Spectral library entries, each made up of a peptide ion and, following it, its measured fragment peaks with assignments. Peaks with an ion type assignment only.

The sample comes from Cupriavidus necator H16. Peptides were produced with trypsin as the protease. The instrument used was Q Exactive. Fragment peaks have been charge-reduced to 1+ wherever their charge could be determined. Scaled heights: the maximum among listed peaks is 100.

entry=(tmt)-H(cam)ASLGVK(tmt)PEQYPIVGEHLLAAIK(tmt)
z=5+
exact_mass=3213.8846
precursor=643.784
Ion m/z, Rel. Int., Annotation
1208.757, 100, b7
376.278, 45, y1
230.172, 38, whole tag
1562.910, 32, b10
631.437, 28, y4
136.077, 24, imm(Y)
744.520, 23, y5
582.322, 22, b3
560.399, 21, y3
1434.852, 20, b9
752.429, 19, b5
110.072, 19, imm(H)
212.630, 17, b1(2+)
1725.974, 17, b11
355.163, 16, PEQ internal
489.362, 15, y2
1489.932, 15, y12
183.150, 12, PI-28 internal
857.605, 10, y6
633.338, 10, PIVGEH internal
227.104, 9, PE internal
564.312, 9, b3-18
1180.759, 8, a7
1534.916, 8, a10
211.145, 6, PI internal
1279.799, 6, y10
514.358, 6, GVK(tmt) internal
101.072, 5, imm(Q)
695.407, 5, b4
677.397, 5, b4-18
994.662, 4, y7
324.132, 4, GEH internal
199.109, 4, PE-28 internal
554.328, 4, a3
424.252, 4, b1
1190.747, 4, b7-18
423.201, 4, VGEH internal
102.056, 4, imm(E)
248.151, 4, b2(2+)
Match confidence: 0.90

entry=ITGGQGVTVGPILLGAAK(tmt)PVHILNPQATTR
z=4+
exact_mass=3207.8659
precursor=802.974
Ion m/z, Rel. Int., Annotation
230.171, 100, whole tag
1903.110, 96, y16
2016.195, 72, y17
110.072, 57, imm(H)
1346.755, 54, y12
2396.435, 50, y21
2129.278, 47, y18
900.490, 33, y8
175.120, 31, y1
673.364, 27, y6
1150.635, 26, y10
187.145, 25, a2
1013.573, 24, y9
268.168, 23, GPI internal
1775.057, 23, y14
101.072, 23, imm(Q)
2339.416, 21, y20
787.405, 20, y7
215.140, 18, b2
557.363, 18, GAAK(tmt) internal
1846.091, 16, y15
258.145, 15, GVT internal
240.135, 14, GVT-18 internal
243.110, 13, GGQ internal
344.158, 12, TGGQ internal
254.148, 12, b3-18
Match confidence: 0.99

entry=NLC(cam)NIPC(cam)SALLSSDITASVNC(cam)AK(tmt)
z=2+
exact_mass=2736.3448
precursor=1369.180
Ion m/z, Rel. Int., Annotation
388.167, 100, b3
275.082, 88, C(cam)N internal
721.389, 63, y4
228.135, 61, b2
907.489, 58, y6
416.162, 55, PC(cam)SA internal
200.140, 54, a2
1079.574, 52, y8
1481.747, 48, y12
376.277, 47, y1
133.044, 46, imm(C(cam))
615.294, 45, b5
529.246, 43, PC(cam)SAL internal
502.210, 41, b4
258.092, 40, PC(cam) internal
230.171, 37, whole tag
978.524, 34, y7
607.345, 32, y3
1192.661, 29, y9
1594.832, 28, y13
501.251, 27, LC(cam)NI internal
1394.718, 26, y11
447.315, 25, y2
820.458, 24, y5
345.124, 24, PC(cam)S internal
598.266, 21, b5-17
642.331, 19, PC(cam)SALL internal
2123.066, 18, y18
485.182, 17, b4-17
1307.682, 15, y10
360.172, 15, a3
230.097, 13, PC(cam)-28 internal
247.087, 12, C(cam)N-28 internal
587.300, 12, a5
371.140, 11, b3-17
327.114, 9, PC(cam)S-18 internal
1707.912, 8, y14
274.122, 8, LC(cam) internal
370.155, 8, b3-18
319.110, 6, C(cam)SA internal
474.216, 6, a4
1464.715, 6, y12-17
Match confidence: 0.99